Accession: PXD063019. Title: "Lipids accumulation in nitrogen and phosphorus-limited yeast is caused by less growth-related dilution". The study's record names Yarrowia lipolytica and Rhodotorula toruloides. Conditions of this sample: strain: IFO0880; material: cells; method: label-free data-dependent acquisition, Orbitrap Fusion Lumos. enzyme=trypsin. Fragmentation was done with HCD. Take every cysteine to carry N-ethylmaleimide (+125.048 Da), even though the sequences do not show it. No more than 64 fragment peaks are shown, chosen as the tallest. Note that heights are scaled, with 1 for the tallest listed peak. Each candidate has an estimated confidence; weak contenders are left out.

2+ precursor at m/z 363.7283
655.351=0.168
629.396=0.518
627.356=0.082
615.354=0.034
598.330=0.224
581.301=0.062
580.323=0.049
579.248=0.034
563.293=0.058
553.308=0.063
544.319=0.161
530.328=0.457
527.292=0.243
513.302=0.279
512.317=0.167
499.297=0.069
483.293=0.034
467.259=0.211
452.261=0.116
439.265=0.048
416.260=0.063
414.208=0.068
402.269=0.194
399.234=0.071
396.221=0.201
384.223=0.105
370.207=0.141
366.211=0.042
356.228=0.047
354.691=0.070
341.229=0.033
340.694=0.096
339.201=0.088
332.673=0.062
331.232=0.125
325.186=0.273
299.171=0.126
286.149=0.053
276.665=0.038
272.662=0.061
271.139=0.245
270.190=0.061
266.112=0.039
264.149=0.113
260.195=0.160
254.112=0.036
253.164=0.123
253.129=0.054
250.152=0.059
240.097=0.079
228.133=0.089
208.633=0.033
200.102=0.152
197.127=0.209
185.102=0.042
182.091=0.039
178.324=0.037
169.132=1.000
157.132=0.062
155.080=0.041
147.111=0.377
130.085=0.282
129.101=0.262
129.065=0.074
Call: PVQAAIK 99%
Elemental formula: C33H59N9O9
Mass error: -2.1 ppm
Matched intensity: 63%
Measured neutral mass: 725.442 Da
Specificity: one end was not made by the enzyme
Fragment assignments: y1 (147.11), y2 (260.20), y3 (331.23), y4 (402.27), y5 (530.33), y6 (629.40), b2 (197.13), b3 (325.19), b4 (396.22), b5 (467.26), y1-H2O (129.10), y1-NH3 (130.09), y5-NH3 (513.30), a2 (169.13), a5 (439.27), int. QA (200.10), int. VQ (228.13), int. QAA (271.14), int. VQA (299.17), int. VQAA (370.21), int. QAAI (384.22)